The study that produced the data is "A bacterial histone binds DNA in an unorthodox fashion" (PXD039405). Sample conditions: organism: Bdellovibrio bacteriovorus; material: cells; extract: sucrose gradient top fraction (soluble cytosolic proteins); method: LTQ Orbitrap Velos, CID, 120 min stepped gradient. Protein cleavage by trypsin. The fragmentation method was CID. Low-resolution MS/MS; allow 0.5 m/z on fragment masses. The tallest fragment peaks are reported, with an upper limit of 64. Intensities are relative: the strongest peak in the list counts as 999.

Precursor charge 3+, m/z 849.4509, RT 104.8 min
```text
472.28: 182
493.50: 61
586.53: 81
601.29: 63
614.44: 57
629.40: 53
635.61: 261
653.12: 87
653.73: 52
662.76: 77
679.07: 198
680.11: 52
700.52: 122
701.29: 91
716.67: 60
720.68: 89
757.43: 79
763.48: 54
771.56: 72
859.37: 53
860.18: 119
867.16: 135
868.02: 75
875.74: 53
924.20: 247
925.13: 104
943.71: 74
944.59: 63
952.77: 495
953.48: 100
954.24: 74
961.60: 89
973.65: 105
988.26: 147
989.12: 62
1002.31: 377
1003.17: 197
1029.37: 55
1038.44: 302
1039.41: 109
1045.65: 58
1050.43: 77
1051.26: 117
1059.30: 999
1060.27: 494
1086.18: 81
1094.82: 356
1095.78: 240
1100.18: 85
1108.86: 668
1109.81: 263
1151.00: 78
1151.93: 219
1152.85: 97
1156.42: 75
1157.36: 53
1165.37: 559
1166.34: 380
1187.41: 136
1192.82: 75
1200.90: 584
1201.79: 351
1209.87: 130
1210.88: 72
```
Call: SRLDEIDRVSGQTQFNGVNVLAK (confident, 99%)
Modifications: none
Chemical formula: C108H180N34O37
Monoisotopic mass: 2545.3249 Da
Bonds covered: 15 of 22
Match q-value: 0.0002
From protein: Flagellin (fliC, P04949)
Position in protein: 118-140
Measured neutral mass: 2545.331 Da
Annotated peaks: b19++ = 1059.30, b20++ = 1108.86, b22++ = 1200.90, b21++ = 1165.37, b17++ = 952.77, b18++ = 1002.31, y19++ = 1038.44, b17+++ = 635.61, b16++ = 924.20, y21++ = 1151.93, b12++ = 679.07, b4 = 472.28, b15++ = 867.16, y7 = 700.52, y18++ = 973.65, y9 = 961.60, b10++ = 586.53, b5 = 601.29, b8++ = 493.50